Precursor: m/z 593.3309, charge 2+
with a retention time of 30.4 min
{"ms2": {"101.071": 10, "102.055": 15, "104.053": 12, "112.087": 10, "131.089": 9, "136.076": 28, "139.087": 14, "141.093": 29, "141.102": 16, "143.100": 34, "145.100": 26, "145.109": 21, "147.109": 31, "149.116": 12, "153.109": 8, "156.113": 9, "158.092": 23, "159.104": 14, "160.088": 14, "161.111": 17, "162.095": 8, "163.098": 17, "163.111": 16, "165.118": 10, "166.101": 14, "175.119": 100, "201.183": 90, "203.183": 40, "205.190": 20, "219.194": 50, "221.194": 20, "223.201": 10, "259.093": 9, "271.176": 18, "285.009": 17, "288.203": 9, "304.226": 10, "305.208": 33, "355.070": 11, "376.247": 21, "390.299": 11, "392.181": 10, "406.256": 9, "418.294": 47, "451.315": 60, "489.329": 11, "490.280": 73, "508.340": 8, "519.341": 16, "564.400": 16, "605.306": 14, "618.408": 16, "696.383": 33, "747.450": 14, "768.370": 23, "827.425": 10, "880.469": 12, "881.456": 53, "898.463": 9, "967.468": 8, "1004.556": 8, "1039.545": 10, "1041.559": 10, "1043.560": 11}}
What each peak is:
M immonium 104.053
R-NH3 immonium 112.087
Y immonium 136.076
y1-NH3 158.092
y1 175.119
y2-NH3 271.176
y2 288.203
a1 390.299
b1 418.294
y4 490.280
y5 605.306
b3 696.383
y6 768.370
b4 827.425
b5 898.463
Rank 1: [iTRAQ8plex]-LYDMALR
Assignment confidence: 99%
Modified residues: an iTRAQ 8-plex tag on the N-terminus | Error: -4.9 ppm | Backbone bonds with an ion: 6 of 6 | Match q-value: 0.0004 | Source protein: Lipid II isoglutaminyl synthase (glutamine-hydrolyzing) subunit MurT (murT, B0JHP7) | Taxon: Microcystis aeruginosa | Measured neutral mass: 1184.647 Da

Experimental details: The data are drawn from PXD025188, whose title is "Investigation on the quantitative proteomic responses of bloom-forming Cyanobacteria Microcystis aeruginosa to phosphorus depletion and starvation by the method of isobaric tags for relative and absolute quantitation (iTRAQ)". Species: Microcystis aeruginosa. Experimental condition: strain: FACHB-905; material: cells; medium: BG-11 with varied phosphorus; time: 7 days; mixed conditions: phosphorus 5.4 mg/L (2 replicates), 0.054 mg/L (3 replicates), 0 mg/L (3 replicates); fraction: SCX fraction 5. Enzyme: trypsin. Which instrument and fragmentation? Q Exactive HF and HCD.